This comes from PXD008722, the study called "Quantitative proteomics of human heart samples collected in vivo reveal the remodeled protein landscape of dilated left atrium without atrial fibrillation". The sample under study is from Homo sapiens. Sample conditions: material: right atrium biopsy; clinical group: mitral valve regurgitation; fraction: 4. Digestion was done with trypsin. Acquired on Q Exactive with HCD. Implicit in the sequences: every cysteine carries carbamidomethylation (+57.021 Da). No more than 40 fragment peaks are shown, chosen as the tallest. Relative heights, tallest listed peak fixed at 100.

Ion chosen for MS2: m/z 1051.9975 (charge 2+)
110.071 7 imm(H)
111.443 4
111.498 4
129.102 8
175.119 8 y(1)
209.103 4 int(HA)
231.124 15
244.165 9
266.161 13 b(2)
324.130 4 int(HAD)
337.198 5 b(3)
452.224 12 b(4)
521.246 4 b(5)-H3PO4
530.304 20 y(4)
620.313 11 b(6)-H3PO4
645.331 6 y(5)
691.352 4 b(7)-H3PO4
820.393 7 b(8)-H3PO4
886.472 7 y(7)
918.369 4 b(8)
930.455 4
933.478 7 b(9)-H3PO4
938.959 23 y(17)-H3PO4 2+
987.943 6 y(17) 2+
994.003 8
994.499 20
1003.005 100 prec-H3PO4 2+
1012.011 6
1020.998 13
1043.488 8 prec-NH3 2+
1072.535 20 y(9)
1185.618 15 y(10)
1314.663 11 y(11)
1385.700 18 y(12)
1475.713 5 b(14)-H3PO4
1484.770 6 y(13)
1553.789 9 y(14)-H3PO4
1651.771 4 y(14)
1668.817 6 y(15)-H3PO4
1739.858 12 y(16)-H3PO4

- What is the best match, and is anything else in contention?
  KHADS(+79.97)VAELGEQIDNLQR
Reliability: confident
Alternatives: none

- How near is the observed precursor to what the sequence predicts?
  Using the theoretical m/z of 1051.9970, one obtains an error of +0.5 ppm.

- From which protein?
  Myosin-2 (MYH2, Q9UKX2), residues 1201 to 1218 (shared; other genes: 4).